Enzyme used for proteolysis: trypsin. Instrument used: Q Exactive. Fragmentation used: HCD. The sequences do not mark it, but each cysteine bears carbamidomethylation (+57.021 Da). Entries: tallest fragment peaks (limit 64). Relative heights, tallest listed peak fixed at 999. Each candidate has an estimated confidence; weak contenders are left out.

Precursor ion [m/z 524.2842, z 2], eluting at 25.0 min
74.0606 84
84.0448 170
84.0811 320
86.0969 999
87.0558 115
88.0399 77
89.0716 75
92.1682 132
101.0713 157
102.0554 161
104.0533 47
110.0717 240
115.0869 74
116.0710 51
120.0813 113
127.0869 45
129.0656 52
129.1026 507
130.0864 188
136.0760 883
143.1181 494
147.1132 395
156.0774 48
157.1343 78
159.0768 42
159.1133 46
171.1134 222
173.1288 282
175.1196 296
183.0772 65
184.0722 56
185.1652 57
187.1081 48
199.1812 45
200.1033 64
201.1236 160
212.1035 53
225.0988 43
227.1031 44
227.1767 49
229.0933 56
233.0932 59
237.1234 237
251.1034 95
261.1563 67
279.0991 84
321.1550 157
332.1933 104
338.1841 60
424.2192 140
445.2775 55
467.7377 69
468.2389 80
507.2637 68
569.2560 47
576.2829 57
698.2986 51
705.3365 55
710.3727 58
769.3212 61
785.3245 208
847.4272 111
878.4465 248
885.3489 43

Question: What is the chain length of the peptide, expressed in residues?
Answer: 9 residues long.

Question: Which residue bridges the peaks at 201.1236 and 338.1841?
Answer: With a residue mass of 137.0589, histidine (H) matches the gap of 137.0605.

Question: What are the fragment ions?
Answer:
| m/z | ion |
|---|---|
| 74.0606 | imm T |
| 84.0811 | imm K-NH3 |
| 86.0969 | imm L/I |
| 88.0399 | imm D |
| 110.0717 | imm H |
| 129.1026 | y(1)-H2O |
| 130.0864 | y(1)-NH3 |
| 136.0760 | imm Y |
| 147.1132 | y(1) |
| 173.1288 | a(2) |
| 201.1236 | b(2) |
| 338.1841 | b(3) |
| 424.2192 | y(7) 2+ |
| 467.7377 | y(8) 2+ |
| 468.2389 | y(8) 2+ isotope |
| 710.3727 | y(6) |
| 847.4272 | y(7) |

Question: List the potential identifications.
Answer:
- LSHYTDAIK (confidence 0.90)

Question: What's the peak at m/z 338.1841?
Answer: The ion observed at m/z 338.1841 is b(3). It represents the first 3 residues (LSH), charge 1+.

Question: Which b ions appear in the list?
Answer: b2 and b3.

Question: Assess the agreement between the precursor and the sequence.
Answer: The expected m/z is 524.2771, making the error +13.5 ppm.

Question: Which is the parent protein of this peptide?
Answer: Small glutamine-rich tetratricopeptide repeat-containing protein beta (Sgtb, Q8VD33), residues 132 to 140.